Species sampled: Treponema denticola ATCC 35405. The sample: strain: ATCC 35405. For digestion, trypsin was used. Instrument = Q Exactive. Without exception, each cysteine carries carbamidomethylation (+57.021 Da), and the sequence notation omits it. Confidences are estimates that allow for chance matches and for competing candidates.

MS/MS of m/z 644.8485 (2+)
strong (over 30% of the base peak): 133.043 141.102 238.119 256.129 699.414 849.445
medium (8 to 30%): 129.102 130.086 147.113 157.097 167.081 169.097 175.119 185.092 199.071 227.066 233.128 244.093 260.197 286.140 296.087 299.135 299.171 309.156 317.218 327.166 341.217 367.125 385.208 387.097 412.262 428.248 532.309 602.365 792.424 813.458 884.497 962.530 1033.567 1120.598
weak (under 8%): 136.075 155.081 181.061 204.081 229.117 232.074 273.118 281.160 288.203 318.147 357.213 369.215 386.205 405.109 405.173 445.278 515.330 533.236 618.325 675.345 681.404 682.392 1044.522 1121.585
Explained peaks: 147.113 y1 +K, 260.197 y2 +I, 317.218 y3 +G, 445.278 y4 +Q, 532.309 y5 +S, 792.424 y7 +PY, 849.445 y8 +G, 962.530 y9 +I, 1033.567 y10 +A, 1120.598 y11 +S, 169.097 b2 +AP, 256.129 b3 +S, 327.166 b4 +A, 129.102 y1-H2O, 130.086 y1-NH3, 428.248 y4-NH3, 238.119 b3-H2O, 309.156 b4-H2O, 141.102 a2, 299.171 a4, 155.081 internal GP, 157.097 internal PS-CO, 167.081 internal PS-H2O, 185.092 internal PS, 273.118 internal SQG, 318.147 internal GPY, 369.215 internal PSAI, 386.205 internal SQGI, 405.173 internal GPYS, 533.236 internal PYSQG, 136.075 Imm-Y
Peptide call: APSAIGPYSQGIK
Certainty: confident, 99%
Error: +0.1 ppm
Explained intensity: 53%
Bond coverage: 10 of 12
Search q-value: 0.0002
Stretches of unproven order: A1-P2, P7-Y8